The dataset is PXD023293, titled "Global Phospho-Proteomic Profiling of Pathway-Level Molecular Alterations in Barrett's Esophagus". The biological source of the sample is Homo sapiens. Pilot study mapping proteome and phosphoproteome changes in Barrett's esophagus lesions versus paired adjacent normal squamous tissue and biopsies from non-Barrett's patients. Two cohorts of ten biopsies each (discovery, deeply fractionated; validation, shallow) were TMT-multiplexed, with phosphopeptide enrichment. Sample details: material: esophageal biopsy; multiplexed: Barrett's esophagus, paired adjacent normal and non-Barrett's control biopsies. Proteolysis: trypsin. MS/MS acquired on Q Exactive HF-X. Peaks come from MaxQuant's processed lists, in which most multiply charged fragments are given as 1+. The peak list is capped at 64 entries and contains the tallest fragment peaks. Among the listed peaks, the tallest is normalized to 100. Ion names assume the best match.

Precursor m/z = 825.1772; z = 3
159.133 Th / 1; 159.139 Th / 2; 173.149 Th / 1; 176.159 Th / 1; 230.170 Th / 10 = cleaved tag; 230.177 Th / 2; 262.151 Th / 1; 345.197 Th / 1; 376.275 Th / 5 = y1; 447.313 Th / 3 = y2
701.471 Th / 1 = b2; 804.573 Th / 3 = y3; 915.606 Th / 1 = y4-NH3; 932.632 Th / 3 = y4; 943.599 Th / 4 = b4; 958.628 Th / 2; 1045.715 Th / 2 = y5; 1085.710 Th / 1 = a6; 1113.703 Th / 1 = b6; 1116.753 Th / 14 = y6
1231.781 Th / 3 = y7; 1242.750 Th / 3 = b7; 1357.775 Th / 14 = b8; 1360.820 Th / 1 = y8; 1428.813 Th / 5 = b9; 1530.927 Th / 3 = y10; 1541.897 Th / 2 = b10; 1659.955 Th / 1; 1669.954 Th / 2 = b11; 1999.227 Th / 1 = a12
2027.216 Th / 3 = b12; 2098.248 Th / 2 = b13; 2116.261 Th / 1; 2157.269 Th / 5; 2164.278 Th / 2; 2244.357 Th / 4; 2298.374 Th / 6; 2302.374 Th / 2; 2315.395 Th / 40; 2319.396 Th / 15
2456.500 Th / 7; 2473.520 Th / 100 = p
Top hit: [TMT6plex]-NK[TMT6plex]LEGLEDALQK[TMT6plex]AK[TMT6plex] [high, 99%]
Modified residues: a TMT 6/10/11-plex tag on the N-terminus, a TMT 6/10/11-plex tag on K2, a TMT 6/10/11-plex tag on K12 and a TMT 6/10/11-plex tag on K14 | Calculated mass: 2472.5087 Da | Intensity explained: 66% | Cleavages seen: 10 of 13 | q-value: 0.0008 | Order taken from the database: N1-K2, L3-E4, G5-L6